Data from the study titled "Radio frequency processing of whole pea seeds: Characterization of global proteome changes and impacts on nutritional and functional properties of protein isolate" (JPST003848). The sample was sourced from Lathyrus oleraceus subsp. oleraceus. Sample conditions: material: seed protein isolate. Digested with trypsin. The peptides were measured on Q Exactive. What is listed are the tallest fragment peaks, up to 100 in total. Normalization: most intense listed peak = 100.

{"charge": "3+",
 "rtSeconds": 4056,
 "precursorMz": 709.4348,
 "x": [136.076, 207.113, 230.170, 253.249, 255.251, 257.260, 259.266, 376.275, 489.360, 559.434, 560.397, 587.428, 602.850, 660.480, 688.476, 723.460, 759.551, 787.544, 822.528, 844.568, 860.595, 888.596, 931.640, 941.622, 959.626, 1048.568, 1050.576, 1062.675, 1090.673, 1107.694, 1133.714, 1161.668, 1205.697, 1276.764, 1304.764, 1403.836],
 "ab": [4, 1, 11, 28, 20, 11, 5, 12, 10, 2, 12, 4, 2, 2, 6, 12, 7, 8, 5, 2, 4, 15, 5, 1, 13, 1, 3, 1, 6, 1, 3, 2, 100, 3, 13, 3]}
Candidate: [TMT6plex]-K[TMT6plex]TVTAMDVVYALK[TMT6plex] (confident, 99%)
Mods: a TMT 6/10/11-plex tag on the N-terminus, a TMT 6/10/11-plex tag on K1 and a TMT 6/10/11-plex tag on K13
Chemical formula: C89[13C]12H171N18[15N]3O25S
Mass error: +1.7 ppm
Share of listed intensity explained: 76%
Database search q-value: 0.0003
Observed mass: 2125.283 Da
Stretches of unproven order: none
Explained peaks: Y immonium 136.076; whole tag 230.170; y1 376.275; y2 489.360; a1 559.434; y3 560.397; b1 587.428; a2 660.480; b2 688.476; y4 723.460; a3 759.551; b3 787.544; y5 822.528; a4 860.595; b4 888.596; a5 931.640; b5-H2O 941.622; b5 959.626; a6 1062.675; b6 1090.673; b7 1205.697; a8 1276.764; b8 1304.764; b9 1403.836